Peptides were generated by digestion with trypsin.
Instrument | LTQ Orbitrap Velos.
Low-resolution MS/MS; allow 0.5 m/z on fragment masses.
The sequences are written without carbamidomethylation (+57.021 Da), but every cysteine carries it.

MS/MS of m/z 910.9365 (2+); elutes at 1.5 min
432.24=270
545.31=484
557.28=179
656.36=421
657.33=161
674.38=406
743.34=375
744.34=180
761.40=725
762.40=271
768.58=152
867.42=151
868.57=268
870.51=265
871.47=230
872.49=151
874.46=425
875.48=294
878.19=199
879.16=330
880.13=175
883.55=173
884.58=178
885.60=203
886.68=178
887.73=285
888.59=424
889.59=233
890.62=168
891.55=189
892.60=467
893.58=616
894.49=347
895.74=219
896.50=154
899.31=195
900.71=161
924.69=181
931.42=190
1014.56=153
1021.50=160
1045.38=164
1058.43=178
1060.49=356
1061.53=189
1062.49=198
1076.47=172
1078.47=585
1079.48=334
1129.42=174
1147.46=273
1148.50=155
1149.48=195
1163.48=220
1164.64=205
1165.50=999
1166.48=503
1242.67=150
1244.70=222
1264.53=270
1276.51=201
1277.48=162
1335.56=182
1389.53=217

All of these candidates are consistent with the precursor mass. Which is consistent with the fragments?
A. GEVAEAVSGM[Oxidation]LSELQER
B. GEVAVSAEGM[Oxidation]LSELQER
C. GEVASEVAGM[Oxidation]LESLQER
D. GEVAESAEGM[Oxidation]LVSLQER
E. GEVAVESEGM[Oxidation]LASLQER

Choose A, GEVAEAVSGM[Oxidation]LSELQER. Matched ions (b and y): 18 for A, 13 for B, 12 for C, 6 for D and 6 for E.

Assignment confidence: 0.99
Peak labels:
- y3, 432.24
- y4, 545.31
- b6, 557.28
- b7, 656.36
- y5, 674.38
- b8, 743.34
- y6, 761.40
- y6 iso1, 762.40
- y14^2, 768.58
- y7, 874.46
- y7 iso1, 875.48
- y8, 1021.50
- b11, 1060.49
- y9, 1078.47
- y9 iso1, 1079.48
- b12-H2O, 1129.42
- b12, 1147.46
- y10, 1165.50
- y10 iso1, 1166.48
- y11, 1264.53
- b13, 1276.51
- b13 iso1, 1277.48
- y12, 1335.56
- b14, 1389.53